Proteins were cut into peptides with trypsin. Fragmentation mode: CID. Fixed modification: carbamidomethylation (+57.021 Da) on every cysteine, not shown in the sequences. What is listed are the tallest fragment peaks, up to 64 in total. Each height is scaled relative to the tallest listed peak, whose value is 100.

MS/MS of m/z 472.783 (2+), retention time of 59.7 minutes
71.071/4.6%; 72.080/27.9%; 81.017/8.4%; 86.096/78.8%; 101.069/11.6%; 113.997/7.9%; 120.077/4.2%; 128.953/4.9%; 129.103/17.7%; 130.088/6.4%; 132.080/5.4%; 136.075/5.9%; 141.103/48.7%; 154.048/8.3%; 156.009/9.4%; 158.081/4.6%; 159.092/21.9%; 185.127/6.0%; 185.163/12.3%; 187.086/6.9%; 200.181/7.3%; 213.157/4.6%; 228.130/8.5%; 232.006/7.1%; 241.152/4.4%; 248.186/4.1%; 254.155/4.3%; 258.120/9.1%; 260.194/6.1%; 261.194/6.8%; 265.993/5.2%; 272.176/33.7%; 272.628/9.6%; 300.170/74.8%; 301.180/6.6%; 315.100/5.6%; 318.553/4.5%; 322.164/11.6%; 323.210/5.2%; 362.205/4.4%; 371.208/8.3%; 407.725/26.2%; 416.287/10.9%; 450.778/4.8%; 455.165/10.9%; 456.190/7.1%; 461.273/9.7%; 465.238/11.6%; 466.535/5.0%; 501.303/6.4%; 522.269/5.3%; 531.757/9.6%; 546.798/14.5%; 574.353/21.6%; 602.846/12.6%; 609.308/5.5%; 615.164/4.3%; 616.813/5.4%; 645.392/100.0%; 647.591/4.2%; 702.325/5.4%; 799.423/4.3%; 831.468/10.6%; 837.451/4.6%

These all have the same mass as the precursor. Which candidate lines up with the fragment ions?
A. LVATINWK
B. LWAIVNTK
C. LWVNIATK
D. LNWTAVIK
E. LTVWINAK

Best fit: B
Matching the b and y ions to the spectrum gives 2 for A, 7 for B, 3 for C, 3 for D and 1 for E.

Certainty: 0.99
Labelled peaks:
645.392 → y_6
86.096 → L/I immonium
300.170 → b_2
272.176 → a_2
72.080 → V immonium
407.725 → y_7-NH3++
159.092 → W immonium
574.353 → y_5
129.103 → y_1-H2O
185.163 → IV-CO internal
831.468 → y_7
461.273 → y_4
371.208 → b_3
130.088 → y_1-NH3
185.127 → AI internal
213.157 → IV internal
362.205 → y_3